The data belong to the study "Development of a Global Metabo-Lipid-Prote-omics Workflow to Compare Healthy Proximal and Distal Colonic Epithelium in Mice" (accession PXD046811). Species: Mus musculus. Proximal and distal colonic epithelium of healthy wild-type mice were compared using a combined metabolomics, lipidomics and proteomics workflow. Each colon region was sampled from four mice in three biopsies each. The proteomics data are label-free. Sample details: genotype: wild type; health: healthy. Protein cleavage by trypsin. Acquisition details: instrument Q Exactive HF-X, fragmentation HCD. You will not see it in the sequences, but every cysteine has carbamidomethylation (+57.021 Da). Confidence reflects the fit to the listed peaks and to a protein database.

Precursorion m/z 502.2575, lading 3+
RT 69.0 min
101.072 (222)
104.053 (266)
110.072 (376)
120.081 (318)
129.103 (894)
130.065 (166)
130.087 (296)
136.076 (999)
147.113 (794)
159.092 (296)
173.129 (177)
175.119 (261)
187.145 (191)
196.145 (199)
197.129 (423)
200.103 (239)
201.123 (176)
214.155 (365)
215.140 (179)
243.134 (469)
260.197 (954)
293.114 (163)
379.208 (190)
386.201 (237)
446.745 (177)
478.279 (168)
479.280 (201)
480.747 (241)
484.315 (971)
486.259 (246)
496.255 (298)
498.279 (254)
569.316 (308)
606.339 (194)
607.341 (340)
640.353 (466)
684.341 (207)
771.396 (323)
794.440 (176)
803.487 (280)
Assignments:
175.119,y1+ +R
498.279,y4+ +HVS
569.316,y5+ +A
640.353,y6+ +A
771.396,y7+ +M
386.201,y7++
486.259,y9++ +SL
101.072,a1+
214.155,a2+
496.255,p-H2O+++
379.208,AAHV internal
104.053,M immonium
110.072,H immonium
136.076,Y immonium
Likeliest peptide: QLYESLMAAHVSR
Chance of being right: 0.99
PTMs: none | Chemical formula: C65H105N19O20S | Precursor mass error: +0.2 ppm | Explained intensity: 35% | Bond coverage: 6 of 12 | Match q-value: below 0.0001 | Organism: Mus musculus | Observed mass: 1503.751 Da | Stretches of unproven order: Q1-E4, S5-L6, H10-S12